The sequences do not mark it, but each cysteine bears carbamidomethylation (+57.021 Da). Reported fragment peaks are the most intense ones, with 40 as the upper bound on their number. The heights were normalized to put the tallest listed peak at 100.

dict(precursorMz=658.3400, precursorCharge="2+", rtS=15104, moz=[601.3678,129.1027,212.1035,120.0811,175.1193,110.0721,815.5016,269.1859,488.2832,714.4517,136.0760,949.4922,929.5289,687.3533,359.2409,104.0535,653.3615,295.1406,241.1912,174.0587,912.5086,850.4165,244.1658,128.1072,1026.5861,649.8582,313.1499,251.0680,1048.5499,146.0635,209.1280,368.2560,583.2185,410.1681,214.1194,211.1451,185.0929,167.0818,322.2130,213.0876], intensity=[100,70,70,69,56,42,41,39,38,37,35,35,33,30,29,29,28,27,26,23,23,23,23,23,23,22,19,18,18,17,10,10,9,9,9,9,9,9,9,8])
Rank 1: [Carbamyl]-MDPNTIIEALR (0.99)
Mods: carbamylation on the N-terminus; Monoisotopic mass: 1314.6602 Da; Mass error: +4.0 ppm; Bond coverage: 7 of 10; Species: Homo sapiens; Precursor neutral mass: 1314.665 Da; Stretches of unproven order: M1-D2, P3-N4, A9-L10
Fragment matches: y_1 at 175.12, y_3 at 359.24, y_4 at 488.28, y_5 at 601.37, y_6 at 714.45, y_7 at 815.50, y_9 at 1026.59, y_8-NH3 at 912.51, internal PNT-H2O at 295.14, internal PNT at 313.15, immonium M at 104.05

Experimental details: The sample was taken from Homo sapiens. Sample conditions: material: colon mucosa biopsy (sigmoid); clinical group: healthy control; method: nanoLC C18, Q Exactive Plus, positive DDA, label-free. Enzymatic digestion was performed using trypsin. Fragmentation was done with HCD.